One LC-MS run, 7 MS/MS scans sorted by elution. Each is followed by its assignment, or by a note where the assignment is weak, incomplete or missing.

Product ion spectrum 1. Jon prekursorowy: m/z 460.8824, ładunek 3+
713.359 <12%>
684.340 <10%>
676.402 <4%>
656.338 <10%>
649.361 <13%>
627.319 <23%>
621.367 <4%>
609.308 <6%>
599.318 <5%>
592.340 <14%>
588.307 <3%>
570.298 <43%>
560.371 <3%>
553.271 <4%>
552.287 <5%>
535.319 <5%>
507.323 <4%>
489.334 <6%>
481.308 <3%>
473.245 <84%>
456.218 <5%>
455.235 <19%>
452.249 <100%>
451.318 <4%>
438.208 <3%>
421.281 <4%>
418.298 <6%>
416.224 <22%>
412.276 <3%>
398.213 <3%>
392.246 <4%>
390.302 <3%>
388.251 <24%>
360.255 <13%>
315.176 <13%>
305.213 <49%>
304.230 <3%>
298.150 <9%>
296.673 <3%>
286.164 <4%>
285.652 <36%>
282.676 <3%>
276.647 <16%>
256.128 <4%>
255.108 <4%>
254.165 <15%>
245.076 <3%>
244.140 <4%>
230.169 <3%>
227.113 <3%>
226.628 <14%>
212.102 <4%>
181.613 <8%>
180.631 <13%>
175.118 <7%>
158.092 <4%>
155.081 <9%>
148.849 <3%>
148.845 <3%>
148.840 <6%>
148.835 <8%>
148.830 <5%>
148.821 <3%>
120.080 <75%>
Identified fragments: 175.118 (y1) | 452.249 (b1) | 599.318 (b2) | 656.338 (b3) | 713.359 (b4) | 158.092 (y1-NH3) | 244.140 (y2-H3PO4) | 315.176 (y3-H3PO4) | 416.224 (y4-H3PO4) | 473.245 (y5-H3PO4) | 570.298 (y6-H3PO4) | 285.652 (y6-H3PO4^2) | 627.319 (y7-H3PO4) | 684.340 (y8-H3PO4) | 535.319 (b2-CH4SO) | 592.340 (b3-CH4SO) | 649.361 (b4-CH4SO) | 155.081 (int GP) | 212.102 (int GGP) | 256.128 (int PGT) | 120.080 (immonium F) | 305.213 (cleaved tag)
Interpretation: (tmtpro)-M(ox)FGGPGTAS(ph)R
Confidence in the match: 0.90
Close rivals: (tmtpro)-M(ox)FGGPGT(ph)ASR (prob. 0.05)
Same sequence; the site is what is uncertain.

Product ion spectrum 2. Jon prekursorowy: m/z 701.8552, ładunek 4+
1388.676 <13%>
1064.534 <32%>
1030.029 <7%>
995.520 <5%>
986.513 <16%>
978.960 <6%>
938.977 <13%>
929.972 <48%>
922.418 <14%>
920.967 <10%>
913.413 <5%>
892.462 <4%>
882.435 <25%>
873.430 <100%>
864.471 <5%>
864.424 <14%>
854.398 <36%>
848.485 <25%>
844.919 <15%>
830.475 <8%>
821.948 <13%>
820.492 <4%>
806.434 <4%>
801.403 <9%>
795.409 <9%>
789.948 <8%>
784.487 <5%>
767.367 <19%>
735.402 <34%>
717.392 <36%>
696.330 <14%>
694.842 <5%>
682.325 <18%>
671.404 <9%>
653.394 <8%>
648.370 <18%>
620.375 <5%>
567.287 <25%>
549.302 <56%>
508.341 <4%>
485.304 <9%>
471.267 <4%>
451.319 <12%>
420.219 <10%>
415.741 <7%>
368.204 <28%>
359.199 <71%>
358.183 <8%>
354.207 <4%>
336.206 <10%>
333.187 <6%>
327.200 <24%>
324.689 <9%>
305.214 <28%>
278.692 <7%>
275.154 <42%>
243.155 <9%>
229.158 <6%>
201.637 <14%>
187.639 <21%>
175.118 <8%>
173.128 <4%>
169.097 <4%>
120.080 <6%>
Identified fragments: 175.118 (y1) | 333.187 (y3) | 420.219 (y4) | 567.287 (y5) | 696.330 (y6) | 767.367 (y7) | 854.398 (y8) | 1064.534 (y10) | 922.418 (y18^2) | 978.960 (y19^2) | 549.302 (b2) | 648.370 (b3) | 735.402 (b4) | 848.485 (b5) | 1388.676 (y14-H3PO4) | 694.842 (y14-H3PO4^2) | 801.403 (y16-H3PO4^2) | 844.919 (y17-H3PO4^2) | 873.430 (y18-H3PO4^2) | 913.413 (y18-H2O^2) | 929.972 (y19-H3PO4^2) | 986.513 (y20-H3PO4^2) | 1030.029 (y21-H3PO4^2) | 485.304 (b2-CH4SO) | 671.404 (b4-CH4SO) | 717.392 (b4-H2O) | 784.487 (b5-CH4SO) | 830.475 (b5-H2O) | 821.948 (b14-H3PO4^2) | 620.375 (a3) | 820.492 (a5) | 358.183 (int GSGR) | 120.080 (immonium F) | 305.214 (cleaved tag)
Interpretation: (tmtpro)-PM(ox)VSLLGSGRPTGS(ph)PLSAEFSGTR
Confidence in the match: 0.90
Close rivals: (tmtpro)-PM(ox)VSLLGSGRPT(ph)GSPLSAEFSGTR (prob. 0.10)
Same sequence; the site is what is uncertain.

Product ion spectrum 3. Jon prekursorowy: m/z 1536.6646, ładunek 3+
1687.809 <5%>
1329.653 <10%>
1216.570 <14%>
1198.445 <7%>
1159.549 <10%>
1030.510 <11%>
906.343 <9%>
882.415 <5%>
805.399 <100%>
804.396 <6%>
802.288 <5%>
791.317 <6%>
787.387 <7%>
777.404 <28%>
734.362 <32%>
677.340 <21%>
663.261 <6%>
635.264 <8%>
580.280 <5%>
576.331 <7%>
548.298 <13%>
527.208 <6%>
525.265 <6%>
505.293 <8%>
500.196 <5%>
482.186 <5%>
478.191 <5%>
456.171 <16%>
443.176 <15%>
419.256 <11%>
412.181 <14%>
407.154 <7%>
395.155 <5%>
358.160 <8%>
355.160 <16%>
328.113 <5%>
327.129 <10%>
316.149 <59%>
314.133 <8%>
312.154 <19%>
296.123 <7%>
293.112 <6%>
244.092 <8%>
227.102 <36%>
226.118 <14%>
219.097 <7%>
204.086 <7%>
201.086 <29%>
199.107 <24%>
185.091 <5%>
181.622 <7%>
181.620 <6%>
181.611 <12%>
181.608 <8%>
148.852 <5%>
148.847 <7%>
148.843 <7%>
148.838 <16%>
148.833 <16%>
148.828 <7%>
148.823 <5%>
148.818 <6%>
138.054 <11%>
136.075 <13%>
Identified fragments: 219.097 (y2) | 316.149 (y3) | 419.256 (b1) | 548.298 (b2) | 677.340 (b3) | 734.362 (b4) | 805.399 (b5) | 1030.510 (b7) | 1159.549 (b8) | 1216.570 (b9) | 1329.653 (b10) | 201.086 (y2-H2O) | 787.387 (b5-H2O) | 777.404 (a5) | 185.091 (int PS) | 199.107 (int EP-CO) | 226.118 (int PQ) | 227.102 (int EP) | 244.092 (int NE) | 293.112 (int YE) | 296.123 (int PSE-H2O) | 312.154 (int PVD) | 314.133 (int PSE) | 327.129 (int PDN) | 328.113 (int DPD) | 355.160 (int PQE) | 358.160 (int LED) | 407.154 (int YQD) | 412.181 (int PQEG) | 443.176 (int PSEE) | 456.171 (int PDNE) | 478.191 (int NEAY) | 500.196 (int PSEEG) | 525.265 (int PQEGI) | 527.208 (int PDNEA) | 663.261 (int PSEEGY) | 136.075 (immonium Y)
Interpretation: (tmtpro)-NEEGAPQEGILEDMPVDPDNEAYEM(ox)PSEEGYQDYEPEA with an M+1 precursor
Confidence in the match: 0.45
Close rivals: (tmtpro)-NEEGAPQEGILEDM(ox)PVDPDNEAYEMPSEEGYQDYEPEA with an M+1 precursor (prob. 0.35)
Same sequence; the site is what is uncertain.

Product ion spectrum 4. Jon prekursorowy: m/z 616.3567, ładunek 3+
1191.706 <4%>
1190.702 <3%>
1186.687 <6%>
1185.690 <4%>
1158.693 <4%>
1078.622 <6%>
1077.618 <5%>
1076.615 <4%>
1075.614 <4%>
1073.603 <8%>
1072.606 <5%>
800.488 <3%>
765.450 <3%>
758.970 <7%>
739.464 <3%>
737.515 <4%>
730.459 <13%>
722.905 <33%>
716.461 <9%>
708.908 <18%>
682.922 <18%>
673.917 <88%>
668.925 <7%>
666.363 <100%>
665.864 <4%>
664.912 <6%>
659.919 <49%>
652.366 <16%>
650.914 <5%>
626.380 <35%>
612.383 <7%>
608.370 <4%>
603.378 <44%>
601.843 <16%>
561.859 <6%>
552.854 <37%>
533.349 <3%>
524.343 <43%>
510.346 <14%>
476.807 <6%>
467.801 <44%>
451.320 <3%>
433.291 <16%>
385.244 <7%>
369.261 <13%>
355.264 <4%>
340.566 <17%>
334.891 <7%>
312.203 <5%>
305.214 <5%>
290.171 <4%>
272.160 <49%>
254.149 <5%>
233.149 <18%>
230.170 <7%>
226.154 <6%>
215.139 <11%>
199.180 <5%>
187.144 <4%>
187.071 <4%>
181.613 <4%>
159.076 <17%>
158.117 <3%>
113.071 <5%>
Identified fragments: 233.149 (y2) | 290.171 (y3) | 737.515 (b1) | 369.261 (b1^2) | 433.291 (b2^2) | 601.843 (b5^2) | 666.363 (b6^2) | 722.905 (b7^2) | 215.139 (y2-H2O) | 272.160 (y3-H2O) | 385.244 (y4-H2O) | 467.801 (b3-H3PO4^2) | 524.343 (b4-H3PO4^2) | 552.854 (b5-H3PO4^2) | 673.917 (b7-H3PO4^2) | 730.459 (b8-H3PO4^2) | 758.970 (b9-H3PO4^2) | 159.076 (int GT) | 187.071 (int GE) | 305.214 (cleaved tag)
Interpretation: (tmtpro)-K(tmtpro)QS(ph)LGELIGTL
Confidence in the match: 0.99
Close rivals: none found

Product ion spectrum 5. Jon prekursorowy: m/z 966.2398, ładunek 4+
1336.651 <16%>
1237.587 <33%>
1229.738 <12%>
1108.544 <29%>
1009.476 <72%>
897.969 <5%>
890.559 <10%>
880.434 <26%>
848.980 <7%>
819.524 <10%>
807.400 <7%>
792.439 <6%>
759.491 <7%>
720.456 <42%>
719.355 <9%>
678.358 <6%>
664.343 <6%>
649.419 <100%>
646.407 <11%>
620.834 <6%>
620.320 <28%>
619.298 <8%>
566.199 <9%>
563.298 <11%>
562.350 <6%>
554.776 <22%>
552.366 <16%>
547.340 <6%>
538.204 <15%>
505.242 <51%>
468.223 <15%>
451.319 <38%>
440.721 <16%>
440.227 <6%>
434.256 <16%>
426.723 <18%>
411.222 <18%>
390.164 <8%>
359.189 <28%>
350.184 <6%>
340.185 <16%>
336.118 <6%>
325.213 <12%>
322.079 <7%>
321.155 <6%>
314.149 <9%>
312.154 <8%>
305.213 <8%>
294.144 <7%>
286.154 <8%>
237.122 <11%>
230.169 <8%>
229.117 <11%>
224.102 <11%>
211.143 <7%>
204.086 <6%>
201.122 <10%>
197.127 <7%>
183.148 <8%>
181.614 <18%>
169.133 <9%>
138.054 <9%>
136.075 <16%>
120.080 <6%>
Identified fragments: 451.319 (y1) | 552.366 (y2) | 649.419 (y3) | 325.213 (y3^2) | 720.456 (y4) | 819.524 (y5) | 890.559 (y6) | 1229.738 (y9) | 897.969 (y14^2) | 434.256 (b1) | 563.298 (b2) | 620.320 (b3) | 880.434 (b5) | 1009.476 (b6) | 1108.544 (b7) | 1237.587 (b8) | 1336.651 (b9) | 848.980 (y14-H3PO4^2) | 169.133 (int VP-CO) | 183.148 (int PL-CO) | 197.127 (int VP) | 201.122 (int VT) | 211.143 (int PL) | 229.117 (int EV) | 322.079 (int PGS(ph)) | 336.118 (int YDG) | 340.185 (int PLE) | 390.164 (int PYE) | 411.222 (int PLEA) | 566.199 (int PGS(ph)PF) | 120.080 (immonium F) | 136.075 (immonium Y) | 305.213 (cleaved tag)
Interpretation: (tmtpro)-EEGPYEVEVTYDGVPVPGS(ph)PFPLEAVAPTK(tmtpro)
Confidence in the match: 0.99
Close rivals: none found

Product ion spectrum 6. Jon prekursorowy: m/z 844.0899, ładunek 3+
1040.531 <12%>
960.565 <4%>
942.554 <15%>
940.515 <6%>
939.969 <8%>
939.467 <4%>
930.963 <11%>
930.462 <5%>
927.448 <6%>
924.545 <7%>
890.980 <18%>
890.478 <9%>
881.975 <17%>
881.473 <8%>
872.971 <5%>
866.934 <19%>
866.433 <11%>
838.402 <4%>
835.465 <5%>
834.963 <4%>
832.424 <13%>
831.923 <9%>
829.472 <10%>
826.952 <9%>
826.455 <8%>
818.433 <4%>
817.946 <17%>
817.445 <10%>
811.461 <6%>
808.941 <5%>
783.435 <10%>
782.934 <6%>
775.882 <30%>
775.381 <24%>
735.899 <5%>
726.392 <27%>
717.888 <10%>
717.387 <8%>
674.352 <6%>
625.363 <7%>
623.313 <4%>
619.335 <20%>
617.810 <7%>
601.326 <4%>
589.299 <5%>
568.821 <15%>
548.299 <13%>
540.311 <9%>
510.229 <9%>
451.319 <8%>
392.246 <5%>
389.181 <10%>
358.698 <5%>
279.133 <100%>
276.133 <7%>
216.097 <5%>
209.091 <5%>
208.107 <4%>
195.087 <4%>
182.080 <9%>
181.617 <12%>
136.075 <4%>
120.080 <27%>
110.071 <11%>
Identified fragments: 182.080 (y1) | 279.133 (y2) | 392.246 (b1) | 927.448 (b6) | 1040.531 (b7) | 589.299 (b8^2) | 617.810 (b9^2) | 674.352 (b10^2) | 775.381 (b12^2) | 831.923 (b13^2) | 939.467 (b15^2) | 389.181 (y3-H2O) | 548.299 (b3-H3PO4) | 619.335 (b4-H3PO4) | 829.472 (b6-H3PO4) | 942.554 (b7-H3PO4) | 540.311 (b8-H3PO4^2) | 568.821 (b9-H3PO4^2) | 625.363 (b10-H3PO4^2) | 726.392 (b12-H3PO4^2) | 782.934 (b13-H3PO4^2) | 826.455 (b14-H3PO4^2) | 866.433 (b14-H2O^2) | 890.478 (b15-H3PO4^2) | 930.462 (b15-H2O^2) | 930.963 (b15-NH3^2) | 195.087 (int HG) | 216.097 (int SQ) | 276.133 (int FQ) | 110.071 (immonium H) | 120.080 (immonium F) | 136.075 (immonium Y) | 775.882 (b12^2+i) | 783.435 (b13-H3PO4^2+i) | 826.952 (b14-H3PO4^2+i) | 832.424 (b13^2+i) | 866.934 (b14-H2O^2+i) | 890.980 (b15-H3PO4^2+i) | 939.969 (b15^2+i)
Interpretation: (tmtpro)-SSS(ph)APLIHGLSDLSQVFQPY
Confidence in the match: 0.70
Close rivals: (tmtpro)-SS(ph)SAPLIHGLSDLSQVFQPY (prob. 0.30)
Same sequence; the site is what is uncertain.

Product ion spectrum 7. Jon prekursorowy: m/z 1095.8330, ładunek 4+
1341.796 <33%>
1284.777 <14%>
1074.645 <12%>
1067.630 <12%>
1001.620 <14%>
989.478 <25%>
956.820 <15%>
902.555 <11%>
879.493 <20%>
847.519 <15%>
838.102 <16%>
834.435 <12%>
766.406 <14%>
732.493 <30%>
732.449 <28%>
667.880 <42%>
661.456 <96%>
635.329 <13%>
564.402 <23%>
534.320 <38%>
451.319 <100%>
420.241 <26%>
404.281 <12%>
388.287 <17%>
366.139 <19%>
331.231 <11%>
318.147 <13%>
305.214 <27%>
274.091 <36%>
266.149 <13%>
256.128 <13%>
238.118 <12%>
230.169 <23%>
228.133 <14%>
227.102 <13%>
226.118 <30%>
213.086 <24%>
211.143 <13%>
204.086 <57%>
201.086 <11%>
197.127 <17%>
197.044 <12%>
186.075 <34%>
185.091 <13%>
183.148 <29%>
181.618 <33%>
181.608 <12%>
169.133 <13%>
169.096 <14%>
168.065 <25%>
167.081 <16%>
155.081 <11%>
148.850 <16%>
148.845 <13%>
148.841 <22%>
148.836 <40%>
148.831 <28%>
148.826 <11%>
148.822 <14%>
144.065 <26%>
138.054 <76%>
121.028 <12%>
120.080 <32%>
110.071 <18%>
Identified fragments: 451.319 (y1) | 564.402 (y2) | 661.456 (y3) | 331.231 (y3^2) | 732.493 (y4) | 847.519 (y5) | 1074.645 (y7) | 420.241 (b1) | 635.329 (b3) | 1067.630 (b4) | 534.320 (b4^2) | 989.478 (b21^3) | 667.880 (b7-H3PO4^2) | 110.071 (immonium H) | 305.214 (cleaved tag)
Interpretation: (tmtpro)-DSQK(tmtpro)PTS(ph)PLQSAGDHLEEELDLLLNLDAPIK(tmtpro) with an M+1 precursor
Confidence in the match: 0.60
Close rivals: (tmtpro)-DSQK(tmtpro)PT(ph)SPLQ(deam)SAGDHLEEELDLLLNLDAPIK(tmtpro) (prob. 0.20); (tmtpro)-DSQK(tmtpro)PT(ph)SPLQSAGDHLEEELDLLLNLDAPIK(tmtpro) with an M+1 precursor (prob. 0.10)

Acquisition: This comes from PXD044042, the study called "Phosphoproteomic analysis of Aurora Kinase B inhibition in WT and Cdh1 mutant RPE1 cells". The sample derives from Homo sapiens. The study asks how inhibition of Aurora kinase B with barasertib changes protein phosphorylation in wild-type and Cdh1 mutant RPE1 cells. Conditions were multiplexed with TMT16 labelling, and phosphopeptides were enriched and analysed; both runs hold the pooled labelled mix. Sample conditions: strain: RPE1; material: cells; tmt mix: wild type and Cdh1 mutant, barasertib and untreated. The enzyme used for digestion was trypsin. Data were collected with HCD fragmentation on Orbitrap Eclipse.